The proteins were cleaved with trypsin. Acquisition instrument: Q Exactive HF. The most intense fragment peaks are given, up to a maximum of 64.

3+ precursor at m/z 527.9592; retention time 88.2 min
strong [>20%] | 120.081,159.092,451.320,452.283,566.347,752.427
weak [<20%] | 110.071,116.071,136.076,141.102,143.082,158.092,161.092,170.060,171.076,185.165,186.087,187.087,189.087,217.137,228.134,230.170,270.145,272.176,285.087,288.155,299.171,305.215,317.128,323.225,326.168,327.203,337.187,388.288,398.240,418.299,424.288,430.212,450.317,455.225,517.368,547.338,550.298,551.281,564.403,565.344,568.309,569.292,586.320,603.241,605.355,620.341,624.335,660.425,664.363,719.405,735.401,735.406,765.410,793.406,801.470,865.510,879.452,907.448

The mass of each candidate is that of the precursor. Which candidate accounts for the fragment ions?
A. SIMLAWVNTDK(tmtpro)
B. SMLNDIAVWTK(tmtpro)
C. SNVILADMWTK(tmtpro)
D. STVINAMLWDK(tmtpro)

Answer: D
Matched b and y fragment ions: 2 for A, 1 for B, 1 for C and 7 for D.

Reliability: very high, 99%
Annotation: 451.320: y1 | 566.347: y2 | 752.427: y3 | 865.510: y4 | 189.087: b2 | 288.155: b3 | 586.320: b6 | 735.401: y3-17 | 171.076: b2-18 | 270.145: b3-18 | 568.309: b6-18 | 569.292: b6-17 | 161.092: a2 | 158.092: internal-NA-28 | 186.087: internal-NA | 228.134: internal-IN | 299.171: internal-INA | 317.128: internal-NAM | 327.203: internal-VIN | 398.240: internal-VINA | 430.212: internal-INAM | 159.092: Imm-W | 305.215: tag ion